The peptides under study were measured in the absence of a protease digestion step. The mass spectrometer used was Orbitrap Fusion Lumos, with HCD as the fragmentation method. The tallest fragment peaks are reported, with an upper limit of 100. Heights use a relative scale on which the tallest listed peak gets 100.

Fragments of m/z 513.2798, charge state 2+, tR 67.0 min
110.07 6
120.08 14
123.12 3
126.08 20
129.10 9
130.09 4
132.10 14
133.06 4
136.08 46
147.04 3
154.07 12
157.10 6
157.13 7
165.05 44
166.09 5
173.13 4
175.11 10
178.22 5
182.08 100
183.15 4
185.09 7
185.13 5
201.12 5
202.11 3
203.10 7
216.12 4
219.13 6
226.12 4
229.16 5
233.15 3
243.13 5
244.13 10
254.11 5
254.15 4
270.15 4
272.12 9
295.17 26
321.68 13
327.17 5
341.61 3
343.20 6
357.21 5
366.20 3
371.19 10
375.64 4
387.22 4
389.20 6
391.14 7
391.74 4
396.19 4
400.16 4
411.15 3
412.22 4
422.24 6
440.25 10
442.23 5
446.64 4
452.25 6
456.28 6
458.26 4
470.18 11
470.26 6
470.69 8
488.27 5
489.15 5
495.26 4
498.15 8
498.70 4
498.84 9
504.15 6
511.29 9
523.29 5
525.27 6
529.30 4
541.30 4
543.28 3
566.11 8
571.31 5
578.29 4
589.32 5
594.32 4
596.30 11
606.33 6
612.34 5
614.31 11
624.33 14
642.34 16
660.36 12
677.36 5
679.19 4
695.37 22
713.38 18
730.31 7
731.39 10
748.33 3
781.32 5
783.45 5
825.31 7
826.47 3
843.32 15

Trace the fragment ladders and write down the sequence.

At charge 2+, a precursor m/z of 513.2798 gives a neutral mass of 1024.545 Da.

We read the y series from the C-terminus, starting from water plus a proton (19.018):
y1 182.08: +163.06 = Y
y2 295.17: +113.09 = L/I
y3 366.20: +71.03 = A
Taking the last y ion from MH+ leaves 659.35 = a gap (residues unknown)

Beginning at a proton (1.007), read the b ions from the N-terminus:
b2 203.10: +202.09 = a gap that may be A + M, or C + V, or T + T (this step gives no order)
b4 389.20: +186.10 = a gap that may be S + V (this step gives no order)
b5 488.27: +99.07 = V
b6 589.32: +101.05 = T
b7 660.36: +71.04 = A
b8 731.39: +71.03 = A
Going from the last b ion to the whole peptide (MH+ minus water): 276.15 = a gap that may be L/I + Y (this step gives no order)

So far the sequence reads <gap 202.09><gap 186.10>VTAALY, with masses in place of the unread parts. Read L as L or I.

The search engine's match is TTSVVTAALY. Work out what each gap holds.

TT accounts for the 202.09 gap (calc. 202.095).
SV accounts for the 186.10 gap (calc. 186.100).
Total: 1024.544 Da calculated, 1024.545 Da from the precursor.

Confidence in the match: 99%
Fragment ions: 182.08 -> y1, 295.17 -> y2, 366.20 -> y3, 203.10 -> b2, 389.20 -> b4, 488.27 -> b5, 589.32 -> b6, 660.36 -> b7, 731.39 -> b8, 185.09 -> b2-H2O, 272.12 -> b3-H2O, 371.19 -> b4-H2O, 470.26 -> b5-H2O, 571.31 -> b6-H2O, 642.34 -> b7-H2O, 713.38 -> b8-H2O, 826.47 -> b9-H2O, 175.11 -> a2, 226.12 -> int. TAA-H2O, 244.13 -> int. TAA, 343.20 -> int. VTAA, 357.21 -> int. TAAL, 387.22 -> int. TSVV, 136.08 -> imm(Y)